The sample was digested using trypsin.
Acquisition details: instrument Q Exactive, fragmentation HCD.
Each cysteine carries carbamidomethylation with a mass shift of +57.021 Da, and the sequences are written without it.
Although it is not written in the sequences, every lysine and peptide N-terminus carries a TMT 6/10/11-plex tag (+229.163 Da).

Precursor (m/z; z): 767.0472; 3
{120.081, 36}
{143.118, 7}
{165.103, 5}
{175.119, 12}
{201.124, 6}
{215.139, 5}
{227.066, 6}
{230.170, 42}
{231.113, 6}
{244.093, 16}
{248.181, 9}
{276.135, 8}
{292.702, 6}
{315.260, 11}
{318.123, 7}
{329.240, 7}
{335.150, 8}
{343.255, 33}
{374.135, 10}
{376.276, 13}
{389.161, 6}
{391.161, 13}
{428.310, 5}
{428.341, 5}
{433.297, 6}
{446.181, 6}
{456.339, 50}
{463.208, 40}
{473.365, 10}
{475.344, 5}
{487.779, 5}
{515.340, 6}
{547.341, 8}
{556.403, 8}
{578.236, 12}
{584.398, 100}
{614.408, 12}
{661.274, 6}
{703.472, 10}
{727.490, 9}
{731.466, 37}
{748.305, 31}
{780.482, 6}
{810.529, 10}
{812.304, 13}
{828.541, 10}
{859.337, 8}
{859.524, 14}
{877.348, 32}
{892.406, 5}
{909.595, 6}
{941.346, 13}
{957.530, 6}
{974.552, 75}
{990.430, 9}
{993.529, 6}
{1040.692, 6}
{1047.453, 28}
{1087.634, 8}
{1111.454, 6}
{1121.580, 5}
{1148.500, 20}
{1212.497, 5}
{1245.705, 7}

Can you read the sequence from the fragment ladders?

The precursor has m/z 767.0472 and charge 3+, which gives a neutral mass of 2298.120 Da.

y series, C-terminal residue first, counted from water plus a proton (19.018):
y1 175.119: +156.101 = R
y2 335.150: +160.031 = C(+57.02)
y3 463.208: +128.058 = Q
y4 578.236: +115.028 = D
y6 812.304: +234.068 = perhaps M(+15.99) + S (order unknown)
y7 941.346: +129.042 = E
y9 1111.454: +170.108 = perhaps A + V, or G + L/I (order unknown)
y10 1212.497: +101.043 = T
Gap between the last y ion and the whole peptide (MH+): 1086.63 = a gap, not read here

b-ion series, N-terminus onward, starting at 1.007 (a proton):
b1 343.255: +342.248 = L/I with the terminal +229.16
b2 456.339: +113.084 = L/I
b3 584.398: +128.059 = Q
b4 731.466: +147.068 = F
b5 859.524: +128.058 = Q
b6 974.552: +115.028 = D
b7 1087.634: +113.082 = L/I
b9 1245.705: +158.071 = perhaps A + S, or G + T (order unknown)

Joining the ladders at b 1245.705 and y 1111.454: 57.02 = G
Joining the ladders at b 1245.705 and y 941.346: 113.08 = L/I

The steps fix LLQFQDLTGLE[234.068]DQCR, where a mass stands for residues that they leave open. I and L are not distinguished.

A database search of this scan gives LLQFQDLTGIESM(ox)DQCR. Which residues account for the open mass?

234.068 = SM(ox) (calculated 234.067)
The whole peptide comes to 2298.119 Da, against 2298.120 measured.

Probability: 0.99
Identified fragments:
  584.398 b3
  974.552 b6
  456.339 b2
  230.170 intact tag
  463.208 y3
  731.466 b4
  120.081 imm F
  343.255 b1
  877.348 y7-CH4SO
  748.305 y6-CH4SO
  1047.453 y9-CH4SO
  1148.500 y10-CH4SO
  244.093 internal-QD
  859.524 b5
  391.161 internal-FQD
  812.304 y6
  941.346 y7
  578.236 y4
  175.119 y1
  315.260 a1
  703.472 a4
  990.430 y8-CH4SO
  1087.634 b7
  276.135 internal-QF
  556.403 a3
  335.150 y2
  1245.705 b9
  318.123 y2-NH3
  1111.454 y9
  446.181 y3-NH3
  957.530 b6-NH3
  661.274 y5-CH4SO
  1212.497 y10
  215.139 internal-LT
  428.341 a2